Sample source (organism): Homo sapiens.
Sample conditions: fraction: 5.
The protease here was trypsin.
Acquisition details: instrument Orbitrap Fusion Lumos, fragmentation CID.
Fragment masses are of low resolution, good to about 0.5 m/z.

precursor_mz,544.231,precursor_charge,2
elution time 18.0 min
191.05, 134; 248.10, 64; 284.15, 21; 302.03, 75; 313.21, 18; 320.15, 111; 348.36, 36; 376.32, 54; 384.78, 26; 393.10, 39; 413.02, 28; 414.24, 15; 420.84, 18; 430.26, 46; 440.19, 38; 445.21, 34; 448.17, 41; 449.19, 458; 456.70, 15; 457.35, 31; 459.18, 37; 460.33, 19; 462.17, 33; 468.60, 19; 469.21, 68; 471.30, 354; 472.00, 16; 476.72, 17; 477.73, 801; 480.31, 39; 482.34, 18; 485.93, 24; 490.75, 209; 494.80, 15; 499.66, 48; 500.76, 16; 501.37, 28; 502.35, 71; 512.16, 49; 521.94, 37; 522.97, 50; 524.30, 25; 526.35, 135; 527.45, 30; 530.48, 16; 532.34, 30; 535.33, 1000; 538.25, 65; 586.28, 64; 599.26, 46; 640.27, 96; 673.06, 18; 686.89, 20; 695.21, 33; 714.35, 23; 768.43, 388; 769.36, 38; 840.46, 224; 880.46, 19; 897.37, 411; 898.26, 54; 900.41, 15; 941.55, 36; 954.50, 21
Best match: (+229.16)-YSC(+57.02)QEGD [confident]
Calculated mass: 1086.4491 Da
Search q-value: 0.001
Observed mass: 1086.447 Da
Specificity: one end was not made by the enzyme
Residues the ladder does not order: none
Matched peaks:
191.05, 134 = y2; 248.10, 64 = none; 284.15, 21 = none; 302.03, 75 = y3-H2O; 313.21, 18 = none; 320.15, 111 = y3; 348.36, 36 = none; 376.32, 54 = none; 384.78, 26 = none; 393.10, 39 = b1; 413.02, 28 = none; 414.24, 15 = none; 420.84, 18 = none; 430.26, 46 = none; 440.19, 38 = none; 445.21, 34 = none; 448.17, 41 = y4; 449.19, 458 = none; 456.70, 15 = none; 457.35, 31 = none; 459.18, 37 = none; 460.33, 19 = none; 462.17, 33 = b2-H2O; 468.60, 19 = none; 469.21, 68 = none; 471.30, 354 = none; 472.00, 16 = none; 476.72, 17 = none; 477.73, 801 = none; 480.31, 39 = b2; 482.34, 18 = none; 485.93, 24 = none; 490.75, 209 = none; 494.80, 15 = none; 499.66, 48 = none; 500.76, 16 = none; 501.37, 28 = none; 502.35, 71 = none; 512.16, 49 = none; 521.94, 37 = none; 522.97, 50 = none; 524.30, 25 = none; 526.35, 135 = none; 527.45, 30 = none; 530.48, 16 = none; 532.34, 30 = none; 535.33, 1000 = precursor-H2O++; 538.25, 65 = none; 586.28, 64 = none; 599.26, 46 = none; 640.27, 96 = b3; 673.06, 18 = none; 686.89, 20 = none; 695.21, 33 = y6; 714.35, 23 = none; 768.43, 388 = b4; 769.36, 38 = b4 M+1; 840.46, 224 = none; 880.46, 19 = none; 897.37, 411 = b5; 898.26, 54 = b5 M+1; 900.41, 15 = none; 941.55, 36 = none; 954.50, 21 = b6